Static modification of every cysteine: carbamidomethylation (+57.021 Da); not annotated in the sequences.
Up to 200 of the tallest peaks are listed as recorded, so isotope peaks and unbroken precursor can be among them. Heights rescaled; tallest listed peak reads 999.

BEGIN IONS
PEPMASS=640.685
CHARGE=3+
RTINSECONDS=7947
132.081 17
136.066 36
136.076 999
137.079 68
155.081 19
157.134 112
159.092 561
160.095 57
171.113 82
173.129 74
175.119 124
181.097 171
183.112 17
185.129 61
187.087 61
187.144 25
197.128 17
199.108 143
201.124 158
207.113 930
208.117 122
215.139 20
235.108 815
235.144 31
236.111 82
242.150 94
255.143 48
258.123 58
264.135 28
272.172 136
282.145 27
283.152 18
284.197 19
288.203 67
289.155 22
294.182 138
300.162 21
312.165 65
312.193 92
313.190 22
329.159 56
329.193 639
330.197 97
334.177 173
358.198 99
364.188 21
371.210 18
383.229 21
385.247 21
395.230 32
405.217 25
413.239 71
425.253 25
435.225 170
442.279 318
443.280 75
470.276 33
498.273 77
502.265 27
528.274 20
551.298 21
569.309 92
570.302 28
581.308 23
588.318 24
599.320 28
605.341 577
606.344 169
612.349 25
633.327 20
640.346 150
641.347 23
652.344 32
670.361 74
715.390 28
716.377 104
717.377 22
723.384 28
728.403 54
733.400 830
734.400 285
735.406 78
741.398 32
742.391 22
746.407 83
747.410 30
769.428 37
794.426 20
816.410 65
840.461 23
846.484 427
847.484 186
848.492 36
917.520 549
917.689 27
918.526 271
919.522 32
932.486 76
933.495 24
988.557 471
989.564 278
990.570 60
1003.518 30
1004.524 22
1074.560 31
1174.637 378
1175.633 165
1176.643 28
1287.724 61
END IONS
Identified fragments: y1 +R 175.12, y2 +P 272.17, y3 +G 329.19, y4 +L 442.28, y5 +Y 605.34, y6 +Q 733.40, y7 +I 846.48, y8 +A 917.52, y9 +A 988.56, y10 +W 1174.64, y11 +L 1287.72, b2 +AY 235.11, b3 +V 334.18, b4 +T 435.23, b6 +PT 633.33, b7 +L 746.41, b8 +W 932.49, b9 +A 1003.52, b10 +A 1074.56, y2-NH3 255.14, y3-NH3 312.17, y4-NH3 425.25, y5-NH3 588.32, y6-NH3 716.38, b7-H2O 728.40, a2 207.11, int(GP) 155.08, int(AI-CO) 157.13, int(LG) 171.11, int(VT-CO) 173.13, int(TP-H2O) 181.10, int(VT-H2O) 183.11, int(AI) 185.13, int(TL-CO) 187.14, int(TL-H2O) 197.13, int(TP) 199.11, int(VT) 201.12, int(TL) 215.14, int(IQ) 242.15, int(WA) 258.12, int(PTL-H2O) 294.18, int(PTL) 312.19, int(AIQ) 313.19, int(WAA) 329.16, int(YVT) 364.19, int(LWA) 371.21, int(IQY) 405.22, int(TPTL) 413.24, int(PTLW) 498.27, int(PTLWA) 569.31, int(PTLWAA) 640.35, Imm-Y 136.08, Imm-W 159.09, Imm-Y M+1 137.08, Imm-W M+1 160.10, a2 M+1 208.12, b2 M+1 236.11, y3 M+1 330.20, y4 M+1 443.28, y5 M+1 606.34, int(PTLWAA) M+1 641.35, y6-NH3 M+1 717.38, y6 M+1 734.40, y6 M+2 735.41, b7 M+1 747.41, y7 M+1 847.48, y7 M+2 848.49, y8 M+1 918.53, y8 M+2 919.52, b8 M+1 933.50, y9 M+1 989.56, y9 M+2 990.57, b9 M+1 1004.52, y10 M+1 1175.63, y10 M+2 1176.64
Ranked matches:
1) AYVTPTLWAAIQYLGPR 99%
Explained intensity: 92%
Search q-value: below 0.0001
Order taken from the database: A1-Y2, P5-T6

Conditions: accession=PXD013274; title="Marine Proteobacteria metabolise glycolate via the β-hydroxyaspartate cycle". The sample comes from Paracoccus denitrificans PD1222. Experimental condition: strain: PD1222; material: cells; time: mid-exponential phase; extract: SDS lysate, tryptic peptides (SP3). The proteins underwent trypsin digestion. The measurements were made on Q Exactive.